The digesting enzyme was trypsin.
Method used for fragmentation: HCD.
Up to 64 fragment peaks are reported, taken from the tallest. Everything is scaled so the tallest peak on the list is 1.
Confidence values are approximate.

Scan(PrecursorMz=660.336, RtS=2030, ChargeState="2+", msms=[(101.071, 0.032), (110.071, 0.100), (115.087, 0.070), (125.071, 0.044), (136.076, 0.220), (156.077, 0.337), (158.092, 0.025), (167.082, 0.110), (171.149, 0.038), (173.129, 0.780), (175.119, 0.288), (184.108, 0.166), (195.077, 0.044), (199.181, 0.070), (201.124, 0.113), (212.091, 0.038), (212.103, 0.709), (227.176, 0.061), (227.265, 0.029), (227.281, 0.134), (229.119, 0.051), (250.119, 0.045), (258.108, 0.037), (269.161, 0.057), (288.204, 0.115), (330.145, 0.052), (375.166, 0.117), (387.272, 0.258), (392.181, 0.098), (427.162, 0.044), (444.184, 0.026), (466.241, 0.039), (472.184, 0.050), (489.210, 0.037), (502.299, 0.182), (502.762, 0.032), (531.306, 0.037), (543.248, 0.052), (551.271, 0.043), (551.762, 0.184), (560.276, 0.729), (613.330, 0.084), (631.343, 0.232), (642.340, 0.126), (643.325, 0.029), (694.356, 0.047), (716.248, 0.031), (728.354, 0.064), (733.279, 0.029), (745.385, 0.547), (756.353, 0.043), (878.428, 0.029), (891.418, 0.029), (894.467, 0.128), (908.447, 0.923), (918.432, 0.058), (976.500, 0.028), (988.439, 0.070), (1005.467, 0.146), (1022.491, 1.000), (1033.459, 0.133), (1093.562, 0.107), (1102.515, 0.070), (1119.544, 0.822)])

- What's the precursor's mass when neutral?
  1318.657 Da, which is the difference m/z − 1.00728 multiplied by 2.

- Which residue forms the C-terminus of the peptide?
  R (arginine).

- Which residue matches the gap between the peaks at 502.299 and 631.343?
  It works out to 129.044, which fits glutamate (E) (residue mass 129.043).

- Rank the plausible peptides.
  SLPNYNEDVLR
ID confidence: 99%
Runners-up: -

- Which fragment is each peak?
  136.076 is Y immonium, 158.092 is y1-NH3, 173.129 is a2, 175.119 is y1, 184.108 is internal PN-CO, 201.124 is b2, 212.103 is internal PN, 288.204 is y2, 375.166 is internal PNY, 387.272 is y3, 489.210 is internal PNYN, 502.299 is y4, 551.271 is y9-H2O^2+, 551.762 is y9-NH3^2+, 560.276 is y9^2+, 613.330 is y5-H2O, 631.343 is y5, 728.354 is y6-NH3, 733.279 is internal PNYNED, 745.385 is y6, 891.418 is y7-NH3, 908.447 is y7, 1005.467 is y8-NH3, 1022.491 is y8, 1102.515 is y9-NH3, 1119.544 is y9